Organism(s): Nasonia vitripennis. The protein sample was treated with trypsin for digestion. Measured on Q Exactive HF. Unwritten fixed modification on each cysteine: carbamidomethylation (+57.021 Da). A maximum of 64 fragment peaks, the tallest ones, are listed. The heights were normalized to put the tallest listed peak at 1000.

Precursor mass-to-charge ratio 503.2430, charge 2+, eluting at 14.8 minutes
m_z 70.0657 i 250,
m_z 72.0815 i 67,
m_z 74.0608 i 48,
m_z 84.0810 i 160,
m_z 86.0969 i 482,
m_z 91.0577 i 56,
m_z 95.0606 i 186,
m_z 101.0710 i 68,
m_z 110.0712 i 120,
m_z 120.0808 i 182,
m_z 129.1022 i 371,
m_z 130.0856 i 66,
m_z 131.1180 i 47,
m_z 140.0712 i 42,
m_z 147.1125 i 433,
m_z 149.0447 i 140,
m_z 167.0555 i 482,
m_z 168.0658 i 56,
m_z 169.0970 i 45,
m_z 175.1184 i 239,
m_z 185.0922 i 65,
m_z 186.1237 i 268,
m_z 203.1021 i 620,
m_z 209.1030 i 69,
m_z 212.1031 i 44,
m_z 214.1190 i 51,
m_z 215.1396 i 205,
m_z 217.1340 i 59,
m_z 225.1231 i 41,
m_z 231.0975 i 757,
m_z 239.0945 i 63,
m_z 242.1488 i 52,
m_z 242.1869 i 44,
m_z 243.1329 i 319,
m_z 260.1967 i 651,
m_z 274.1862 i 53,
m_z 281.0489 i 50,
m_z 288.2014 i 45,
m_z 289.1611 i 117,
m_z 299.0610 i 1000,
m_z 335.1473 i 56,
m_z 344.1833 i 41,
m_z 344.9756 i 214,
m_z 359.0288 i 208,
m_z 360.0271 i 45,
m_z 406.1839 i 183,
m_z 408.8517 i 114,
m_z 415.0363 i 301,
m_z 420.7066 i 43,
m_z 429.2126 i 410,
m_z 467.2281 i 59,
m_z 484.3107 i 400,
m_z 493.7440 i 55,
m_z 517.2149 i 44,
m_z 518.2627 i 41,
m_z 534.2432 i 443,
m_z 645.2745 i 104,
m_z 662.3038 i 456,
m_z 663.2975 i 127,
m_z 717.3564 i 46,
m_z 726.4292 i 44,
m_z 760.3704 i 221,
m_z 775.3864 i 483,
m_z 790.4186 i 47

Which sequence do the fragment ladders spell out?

The precursor sits at m/z 503.2430 with charge 2+, so the neutral mass is 1004.471 Da.

Start at 19.018 (water plus a proton) and follow the y series from the C-terminus:
y1 175.1184: +156.1006 = R
y2 335.1473: +160.0289 = C(+57.02)
y3 406.1839: +71.0366 = A
y4 534.2432: +128.0593 = Q
y5 662.3038: +128.0606 = Q
y6 775.3864: +113.0826 = L/I
The last y ion falls 230.09 short of MH+, which corresponds to tentatively E + T, or M + V, order unknown

b ions, from the N-terminus, starting at a proton (1.007):
b2 231.0975: +230.0902 = tentatively E + T, or M + V, order unknown
b3 344.1833: +113.0858 = L/I

Partial sequence: <230.0902>LQQACR. Each L may be isoleucine.

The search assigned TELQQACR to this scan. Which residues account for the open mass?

The gap of 230.0902 is TE, calculated 230.090.
Calculated mass 1004.471 Da; observed 1004.471 Da.

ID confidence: high, 99%
Marked peaks: b2 231.0975 | a2 203.1021 | y6 775.3864 | Imm-L/I 86.0969 | y5 662.3038 | y4 534.2432 | y1 175.1184 | y3 406.1839 | y5-NH3 645.2745 | Imm-Q 101.0710 | y2 335.1473 | a1 74.0608 | y4-NH3 517.2149 | b3 344.1833